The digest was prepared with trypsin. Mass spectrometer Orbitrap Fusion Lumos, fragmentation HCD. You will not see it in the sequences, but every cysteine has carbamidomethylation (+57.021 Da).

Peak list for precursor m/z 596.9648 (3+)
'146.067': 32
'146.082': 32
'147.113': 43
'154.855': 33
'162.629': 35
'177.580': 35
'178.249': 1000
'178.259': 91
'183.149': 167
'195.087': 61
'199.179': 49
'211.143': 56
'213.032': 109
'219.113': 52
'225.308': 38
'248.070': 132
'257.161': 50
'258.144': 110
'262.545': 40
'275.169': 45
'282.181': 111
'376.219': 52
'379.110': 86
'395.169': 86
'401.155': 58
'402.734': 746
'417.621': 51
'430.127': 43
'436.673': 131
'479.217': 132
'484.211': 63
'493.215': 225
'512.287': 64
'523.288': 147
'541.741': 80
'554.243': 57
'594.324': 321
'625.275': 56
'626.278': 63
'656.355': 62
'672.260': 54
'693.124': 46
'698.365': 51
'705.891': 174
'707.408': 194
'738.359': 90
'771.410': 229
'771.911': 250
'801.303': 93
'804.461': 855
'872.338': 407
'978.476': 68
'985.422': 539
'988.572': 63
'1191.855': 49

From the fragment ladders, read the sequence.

Precursor at m/z 596.9648 and 3+, hence neutral mass 1787.873 Da.

y ions in order from the C-terminus, measured from water plus a proton (19.018):
y1 147.113: +128.095 = K
y2 275.169: +128.056 = Q
y3 376.219: +101.050 = T
y4 523.288: +147.069 = F
y5 594.324: +71.036 = A
y6 707.408: +113.084 = L/I
y7 804.461: +97.053 = P
Remainder from the last y ion to MH+: 984.42 = an open gap

b ions, from the N-terminus, starting at a proton (1.007):
b2 248.070: +247.063 = possibly C(+57.02) + S (order not shown)
b3 379.110: +131.040 = M
b ion 672.260: +293.150 = possibly H + R (order not shown)
b ion 801.303: +129.043 = E
b ion 872.338: +71.035 = A
b ion 985.422: +113.084 = L/I

Partial sequence: <gap 247.063>M<gap 293.150>EALPLAFTQK. Any L could be I.

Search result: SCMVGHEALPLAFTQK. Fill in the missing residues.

Gap 247.063 -> SC[Carbamidomethyl] (247.063)
Gap 293.150 -> VGH (293.149)
The peptide's calculated mass is 1787.870 Da.

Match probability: 0.99
Fragment annotation: y1+ 147.11, int. LP-CO 183.15, int. GH 195.09, int. LP 211.14, int. AF 219.11, b2+ 248.07, y2-H2O+ 257.16, y2-NH3+ 258.14, y2+ 275.17, int. ALP 282.18, y3+ 376.22, b3+ 379.11, int. GHEA 395.17, b7++ 401.16, y7++ 402.73, b8++ 436.67, b9-H2O++ 484.21, b9++ 493.22, y4+ 523.29, b10++ 541.74, y5+ 594.32, y12++ 656.36, b6+ 672.26, y13++ 705.89, y6+ 707.41, y14++ 771.41, y14++ isotope 771.91, b7+ 801.30, y7+ 804.46, b8+ 872.34, b9+ 985.42